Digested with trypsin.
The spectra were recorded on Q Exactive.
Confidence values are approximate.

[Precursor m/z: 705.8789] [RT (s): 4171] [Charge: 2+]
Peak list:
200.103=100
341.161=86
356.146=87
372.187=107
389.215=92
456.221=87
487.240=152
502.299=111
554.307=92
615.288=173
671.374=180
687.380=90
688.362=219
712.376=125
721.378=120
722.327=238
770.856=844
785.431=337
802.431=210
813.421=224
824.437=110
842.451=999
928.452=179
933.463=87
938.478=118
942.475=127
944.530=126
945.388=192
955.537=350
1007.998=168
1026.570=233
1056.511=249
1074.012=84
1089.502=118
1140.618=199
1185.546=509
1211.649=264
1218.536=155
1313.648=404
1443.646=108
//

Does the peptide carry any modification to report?
The answer is no.

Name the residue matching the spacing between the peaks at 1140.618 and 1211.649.
Here the gap is 71.031, a match for alanine (A) with its residue mass of 71.037.

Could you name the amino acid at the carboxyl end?
Lysine, symbol K.

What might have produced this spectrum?
1) AQANAIGPWIQNK - firm

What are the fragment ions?
y7 842.451; y8 955.537; y6 785.431; y11 1211.649; y9 1026.570; y10 1140.618; y4 502.299; y3-NH3 372.187; b2 200.103; y3 389.215; b5 456.221; int. GPW 341.161

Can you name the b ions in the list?
b2 and b5.

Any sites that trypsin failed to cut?
Missed sites: 0.

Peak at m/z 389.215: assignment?
m/z 389.215 = y3; the last 3 residues (QNK), charge 1+.

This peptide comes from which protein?
Alpha-actinin-2 (Actn2, Q9JI91), residues 644 to 656.